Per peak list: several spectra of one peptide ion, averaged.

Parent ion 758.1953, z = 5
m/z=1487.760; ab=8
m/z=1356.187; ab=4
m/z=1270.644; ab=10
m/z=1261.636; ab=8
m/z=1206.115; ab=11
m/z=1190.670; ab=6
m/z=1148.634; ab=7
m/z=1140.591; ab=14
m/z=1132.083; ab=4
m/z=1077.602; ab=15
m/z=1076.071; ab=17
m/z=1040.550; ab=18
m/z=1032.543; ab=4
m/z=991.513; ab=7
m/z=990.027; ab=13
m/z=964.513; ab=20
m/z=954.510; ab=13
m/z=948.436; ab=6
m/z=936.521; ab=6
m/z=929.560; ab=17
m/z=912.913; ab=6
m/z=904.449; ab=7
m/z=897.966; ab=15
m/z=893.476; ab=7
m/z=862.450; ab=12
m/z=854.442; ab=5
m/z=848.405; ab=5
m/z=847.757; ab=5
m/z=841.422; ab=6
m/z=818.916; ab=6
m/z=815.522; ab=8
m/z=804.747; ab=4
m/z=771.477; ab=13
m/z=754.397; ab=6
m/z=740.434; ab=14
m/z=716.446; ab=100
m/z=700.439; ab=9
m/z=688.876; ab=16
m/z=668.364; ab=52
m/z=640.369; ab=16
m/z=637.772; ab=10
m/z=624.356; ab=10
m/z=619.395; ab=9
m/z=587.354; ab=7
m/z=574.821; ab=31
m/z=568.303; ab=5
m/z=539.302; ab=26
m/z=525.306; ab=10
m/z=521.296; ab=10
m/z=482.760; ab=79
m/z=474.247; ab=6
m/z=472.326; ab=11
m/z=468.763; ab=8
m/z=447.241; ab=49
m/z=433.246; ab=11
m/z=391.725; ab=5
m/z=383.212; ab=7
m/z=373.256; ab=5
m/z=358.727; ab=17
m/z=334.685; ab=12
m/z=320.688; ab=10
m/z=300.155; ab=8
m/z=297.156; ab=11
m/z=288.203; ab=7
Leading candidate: IRHNFPQAIAVEMEATAIAHVC[+57.0215]HNFNVPFVVVR
Confidence in the match: 0.99
Modified residues: carbamidomethylation on C22 | Molecular formula: C171H264N50O44S2 | Calculated mass: 3785.9399 Da | From protein: 5'-methylthioadenosine/S-adenosylhomocysteine nucleosidase (mtnN, P0AF12) | Order taken from the database: I1-N4, H20-V21, C22-H23, V31-R33
What each peak is: y3+ at 373.256 | y4+ at 472.326 | y5+ at 619.395 | y6+ at 716.446 | y6++ at 358.727 | y7+ at 815.522 | y8+ at 929.560 | y10+ at 1190.670 | y12+ at 1487.760 | y14++ at 862.450 | y15++ at 897.966 | y16++ at 954.510 | y17++ at 990.027 | y18++ at 1040.550 | y19++ at 1076.071 | y20++ at 1140.591 | y21++ at 1206.115 | y22++ at 1270.644 | b4+ at 521.296 | b5+ at 668.364 | b5++ at 334.685 | b6++ at 383.212 | b7+ at 893.476 | b7++ at 447.241 | b8+ at 964.513 | b8++ at 482.760 | b9+ at 1077.602 | b9++ at 539.302 | b10+ at 1148.634 | b10++ at 574.821 | b11++ at 624.356 | b12++ at 688.876 | b13++ at 754.397 | b14++ at 818.916 | b15++ at 854.442 | b19++ at 1032.543 | b24+++ at 904.449 | y20-NH3++ at 1132.083 | y22-H2O++ at 1261.636 | b8-NH3++ at 474.247 | a5+ at 640.369 | a8+ at 936.521 | int. PQA at 297.156 | int. AVE at 300.155

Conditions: The sample comes from Escherichia coli. Spectra were acquired by HCD fragmentation.